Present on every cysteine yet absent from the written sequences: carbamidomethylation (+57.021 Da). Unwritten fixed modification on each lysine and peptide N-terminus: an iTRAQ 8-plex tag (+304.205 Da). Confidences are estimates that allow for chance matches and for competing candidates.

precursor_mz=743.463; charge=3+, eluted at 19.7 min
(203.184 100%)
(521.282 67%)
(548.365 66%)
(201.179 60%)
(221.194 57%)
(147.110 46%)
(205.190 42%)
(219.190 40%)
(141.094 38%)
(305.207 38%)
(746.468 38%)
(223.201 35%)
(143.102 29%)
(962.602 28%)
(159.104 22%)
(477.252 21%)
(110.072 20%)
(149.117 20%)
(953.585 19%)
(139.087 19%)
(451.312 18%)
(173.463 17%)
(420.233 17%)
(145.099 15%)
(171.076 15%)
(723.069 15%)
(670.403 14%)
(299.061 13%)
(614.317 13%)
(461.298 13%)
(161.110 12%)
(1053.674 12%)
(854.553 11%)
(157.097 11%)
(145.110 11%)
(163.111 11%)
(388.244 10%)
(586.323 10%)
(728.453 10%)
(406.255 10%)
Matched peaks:
305.207 whole tag
406.255 b1
451.312 y1
521.282 b2
548.365 y2
728.453 y4-H2O
746.468 y4
854.553 y7^2
953.585 b3
Sequence: TDKPKPTPK, probability 90%
Formula: C73[13C]28H174N24[15N]4O26; Matched intensity: 26%; Backbone bonds with an ion: 6 of 8; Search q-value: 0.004; From protein: Triadin (TRDN, A0A4X1TLS9); Protein's organism: Sus scrofa; Observed mass: 2227.367 Da

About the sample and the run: This sample is of Sus scrofa domesticus origin. Recorded for this sample: run type: fraction series; strain: Duroc x Landrace x Large White crossbred; material: longissimus dorsi skeletal muscle; multiplexed diets: control (1.31% lysine), lysine deficiency (0.83% lysine), lysine rescue, pooled reference; fraction: 12. The digestion used trypsin. Acquisition details: instrument Orbitrap Fusion, fragmentation HCD.